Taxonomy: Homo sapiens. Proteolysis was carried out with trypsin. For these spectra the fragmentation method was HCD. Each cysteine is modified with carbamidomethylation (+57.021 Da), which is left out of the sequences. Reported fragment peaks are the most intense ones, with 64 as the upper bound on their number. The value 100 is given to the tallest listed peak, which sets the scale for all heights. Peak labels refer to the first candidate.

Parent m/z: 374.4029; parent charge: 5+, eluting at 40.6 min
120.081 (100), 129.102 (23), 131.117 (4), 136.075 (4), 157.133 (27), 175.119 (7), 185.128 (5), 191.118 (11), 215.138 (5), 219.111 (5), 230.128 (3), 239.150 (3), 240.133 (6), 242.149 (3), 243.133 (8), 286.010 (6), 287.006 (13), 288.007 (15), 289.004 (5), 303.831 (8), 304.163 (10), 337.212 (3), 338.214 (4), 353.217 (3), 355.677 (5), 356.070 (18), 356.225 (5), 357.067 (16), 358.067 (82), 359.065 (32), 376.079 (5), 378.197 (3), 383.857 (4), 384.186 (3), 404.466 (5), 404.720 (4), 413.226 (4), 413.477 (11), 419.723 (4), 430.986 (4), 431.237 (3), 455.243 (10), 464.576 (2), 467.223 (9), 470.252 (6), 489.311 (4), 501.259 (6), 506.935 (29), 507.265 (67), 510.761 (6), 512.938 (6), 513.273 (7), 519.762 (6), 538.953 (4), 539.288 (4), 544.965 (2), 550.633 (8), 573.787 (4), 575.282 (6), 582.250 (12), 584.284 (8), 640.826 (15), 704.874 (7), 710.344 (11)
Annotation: 175.119: y1, 304.163: y2, 467.223: y3, 582.250: y4, 710.344: y5, 355.677: y5^2, 419.723: y6^2, 455.243: y7^2, 303.831: y7^3, 519.762: y8^2, 584.284: y9^2, 640.826: y10^2, 704.874: y11^2, 470.252: y11^3, 512.938: y12^3, 550.633: y13^3, 219.111: b2, 510.761: y8-H2O^2, 575.282: y9-H2O^2, 507.265: b9-NH3^2, 191.118: a2, 157.133: internal AL-CO, 185.128: internal AL, 215.138: internal LE-CO, 242.149: internal LQ, 243.133: internal LE, 120.081: Imm-F, 136.075: Imm-Y, 513.273: y12^3+i
ID: FALQKLEEAKKDYER [0.99]
Modifications: none; Theoretical neutral mass: 1866.9840 Da; Precursor mass error: -3.1 ppm; Share of listed intensity explained: 53%; Cleavages seen: 13 of 14; Species: Homo sapiens; Observed mass: 1866.978 Da